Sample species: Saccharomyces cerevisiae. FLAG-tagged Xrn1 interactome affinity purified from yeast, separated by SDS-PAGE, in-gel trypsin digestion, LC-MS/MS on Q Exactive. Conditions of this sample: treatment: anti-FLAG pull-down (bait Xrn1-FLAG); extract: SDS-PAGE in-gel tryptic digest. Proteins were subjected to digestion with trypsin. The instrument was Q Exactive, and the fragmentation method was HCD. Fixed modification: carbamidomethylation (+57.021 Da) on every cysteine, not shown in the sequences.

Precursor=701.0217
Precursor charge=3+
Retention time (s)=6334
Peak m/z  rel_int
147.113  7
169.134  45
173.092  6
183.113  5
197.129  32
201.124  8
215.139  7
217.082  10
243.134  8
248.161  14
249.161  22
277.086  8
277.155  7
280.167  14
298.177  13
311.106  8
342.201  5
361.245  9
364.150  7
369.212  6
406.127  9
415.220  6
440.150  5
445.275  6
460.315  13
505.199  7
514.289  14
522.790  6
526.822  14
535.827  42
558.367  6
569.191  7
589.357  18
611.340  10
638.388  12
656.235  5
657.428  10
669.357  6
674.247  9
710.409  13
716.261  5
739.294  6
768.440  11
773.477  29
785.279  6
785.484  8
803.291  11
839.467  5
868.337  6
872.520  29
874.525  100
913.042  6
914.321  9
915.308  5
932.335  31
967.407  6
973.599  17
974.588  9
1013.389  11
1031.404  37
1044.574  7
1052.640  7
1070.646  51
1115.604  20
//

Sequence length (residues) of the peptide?
A total of 18 residues.

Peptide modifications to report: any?
Yes, as follows: oxidation on M5.

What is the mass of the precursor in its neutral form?
The m/z less the proton mass (1.00728), all multiplied by 3, is 2100.043 Da.

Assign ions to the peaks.
m/z 147.113: y1 +K
m/z 248.161: y2 +T
m/z 361.245: y3 +I
m/z 460.315: y4 +V
m/z 589.357: y5 +E
m/z 773.477: y7 +AI
m/z 874.525: y8 +T
m/z 973.599: y9 +V
m/z 1070.646: y10 +P
m/z 535.827: y10^2+
m/z 217.082: b2 +TD
m/z 364.150: b3 +F
m/z 674.247: b5 +YM(+15.99)
m/z 803.291: b6 +E
m/z 932.335: b7 +E
m/z 1031.404: b8 +V
m/z 1052.640: y10-H2O
m/z 526.822: y10-H2O^2+
m/z 656.235: b5-H2O
m/z 739.294: b6-CH4SO
m/z 785.279: b6-H2O
m/z 868.337: b7-CH4SO
m/z 914.321: b7-H2O
m/z 967.407: b8-CH4SO
m/z 1013.389: b8-H2O
m/z 169.134: VP-CO internal
m/z 173.092: TA internal
m/z 183.113: VT-H2O internal
m/z 197.129: VP internal
m/z 201.124: VT internal
m/z 215.139: IT internal
m/z 243.134: IE internal
m/z 277.086: M(+15.99)E internal
m/z 280.167: PVT-H2O internal
m/z 298.177: PVT internal
m/z 311.106: YM(+15.99) internal
m/z 342.201: IEV internal
m/z 369.212: PVTA internal
m/z 406.127: M(+15.99)EE internal
m/z 415.220: TAIE internal
m/z 440.150: YM(+15.99)E internal
m/z 505.199: M(+15.99)EEV internal
m/z 569.191: YM(+15.99)EE internal
m/z 611.340: PVTAIE internal

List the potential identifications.
TDFYM(+15.99)EEVPVTAIEVITK
Match confidence: 0.99

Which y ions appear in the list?
y1, y2, y3, y4, y5, y7, y8, y9 and y10.

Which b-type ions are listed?
b2, b3, b5, b6, b7 and b8.